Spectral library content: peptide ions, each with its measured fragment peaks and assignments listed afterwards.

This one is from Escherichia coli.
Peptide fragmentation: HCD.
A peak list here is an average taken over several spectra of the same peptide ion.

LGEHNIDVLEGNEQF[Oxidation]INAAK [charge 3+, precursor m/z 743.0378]
1236.585	32 [y11]
1219.566	25 [y11-17]
1179.564	23
1178.565	18
1177.582	15 [b11]
1120.561	37 [b10]
1107.542	62 [y10]
1090.511	30 [y10-17]
1050.519	27 [y9]
993.507	17
991.518	69 [b9]
946.471	13
936.478	31 [y8]
919.463	22 [y8-18 isotope]
918.466	20 [y8-18]
879.440	82
861.417	20 [b8-17]
860.427	23 [b8-18]
850.438	26
807.436	57 [y7]
790.412	27 [y7-17]
779.369	95 [b7]
765.351	29
737.368	24 [prec-17^3+]
734.367	31
733.867	30
710.841	27 [b13^2+]
679.378	93 [y6]
664.341	33 [b6]
551.257	32 [b5]
516.315	77 [y5]
439.722	21 [b8^2+]
425.725	23
412.147	16
403.230	100 [y4]
390.188	25 [b7^2+]
386.204	14 [y4-17]
303.438	40
299.172	12 [int INA]
289.187	33 [y3]
283.104	17
244.094	15 [int NE]
243.134	33 [int LE]
240.098	15
229.118	23 [int ID]
218.150	42 [y2]
215.139	17 [int LE-28]
213.160	14 [int VL]
210.025	16
201.123	16 [y2-17]
200.139	12 [y2-18]
185.165	13 [int VL-28]
175.119	33
172.072	15 [int GN]
171.113	17 [b2]
147.113	56 [y1]
136.076	72
134.993	15
130.086	26 [y1-17]
129.102	67 [y1-18]
120.081	33 [Imm-F]
110.072	36 [Imm-H]
102.055	49 [Imm-E]
101.071	15 [Imm-Q]
Confidence: high, 99%

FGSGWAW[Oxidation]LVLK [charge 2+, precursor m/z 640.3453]
1132.611	6 [y10]
1075.588	4 [y9]
988.555	5 [y8]
931.537	3 [y7]
922.496	6
823.429	7
810.377	20
745.462	11 [y6]
724.363	6
674.423	4 [y5]
663.324	5
656.412	11
611.278	7
472.349	6 [y4]
387.202	5 [int AW[Oxidation]L]
359.265	8 [y3]
359.158	4
358.161	14
341.146	5
331.139	4 [b4-18]
292.129	4 [b3]
274.119	5 [b3-18]
261.159	4
260.197	15 [y2]
260.088	4
249.160	3
242.077	4
233.165	7
229.118	12
228.134	4
217.135	3
215.139	6
211.144	3
205.097	24 [b2]
201.123	8
200.140	3
199.180	3
197.129	5
187.144	6
185.165	8
185.129	10
177.102	12 [a2]
175.119	15
175.087	5
173.128	4
173.092	4
171.149	5
171.113	4
169.134	5
159.092	20 [Imm-W]
157.134	15
147.113	25 [y1]
145.097	6
143.118	4
136.076	28
132.081	3
130.086	12 [y1-17]
130.065	7
129.102	22 [y1-18]
120.081	100 [Imm-F]
110.071	10
104.053	4
102.055	7
101.071	6
Confidence: high, 99%

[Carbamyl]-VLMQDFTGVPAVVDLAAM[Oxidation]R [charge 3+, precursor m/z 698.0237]
1150.652	6 [y12-64]
1058.565	74 [y10]
1041.563	6
994.566	79 [y10-64]
961.515	12 [y9]
917.416	4 [b8-18]
897.513	9 [y9-64]
892.431	7
890.476	25 [y8]
826.474	19 [y8-64]
793.375	4
791.407	47 [y7]
779.341	5
777.359	4 [b6]
727.409	32 [y7-64]
718.323	4
713.349	11
692.339	47 [y6]
680.270	4
648.297	3
631.282	6 [b5 isotope]
630.288	17 [b5]
628.341	30 [y6-64]
577.313	30 [y5]
576.291	5
532.204	4
529.785	41 [y10^2+]
520.239	7
514.193	8
513.313	24 [y5-64]
497.786	8 [y10-64^2+]
488.217	18 [int LMQD]
482.259	14 [int PAVVD]
464.227	25 [y4]
457.171	4
421.170	7 [int DFTG]
403.160	8
400.230	14 [y4-64]
393.191	16 [y3]
391.161	6 [int QDF]
387.206	20 [b3]
377.217	4
375.132	18 [int MQD]
373.190	9 [int LMQ]
367.233	8 [int VPAV]
364.150	4 [int DFT]
339.238	8
329.193	8 [y3-64]
268.165	38 [int VPA]
260.106	14 [int MQ]
256.165	100 [b2]
255.170	6
249.122	3 [int FT]
245.131	6 [int LM]
244.092	16 [int QD]
240.170	5
217.136	7 [int LM-28]
175.119	11 [y1]
169.097	64 [int PA]
143.081	63 [b1]
141.102	25 [int PA-28]
120.081	11 [Imm-F]
115.087	54 [a1]
104.053	9 [Imm-M]
Confidence: high, 99%

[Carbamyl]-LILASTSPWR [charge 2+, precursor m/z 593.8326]
1030.569	9 [y9]
917.483	64 [y8]
900.463	3 [y8-17]
899.474	5 [y8-18]
881.458	2
804.399	89 [y7]
787.381	4 [y7-18 isotope]
786.389	7 [y7-18]
768.375	1
733.362	70 [y6]
715.346	2 [y6-18]
697.344	4
646.330	19 [y5]
628.316	2 [y5-18]
545.283	18 [y4]
528.256	3 [y4-17]
458.250	17 [y3]
454.302	10 [b4]
441.224	15 [y3-17]
418.994	2
383.265	35 [b3]
361.197	1 [y2]
355.272	1 [a3]
355.070	32
344.170	2 [y2-17]
340.260	1
299.062	6
298.214	1 [int ILA]
285.009	14
284.139	3 [int PW]
270.181	100 [b2]
242.186	9 [a2]
239.095	5
227.175	11 [int IL]
221.085	3
201.123	1
200.139	1
199.180	15 [int IL-28]
185.128	4 [int LA]
175.119	11 [y1]
157.133	5 [int LA-28]
157.097	62 [b1]
136.076	2
129.111	1 [Imm-R]
129.102	38 [a1]
120.081	3
110.072	1
102.055	2
101.944	2
Confidence: high, 99%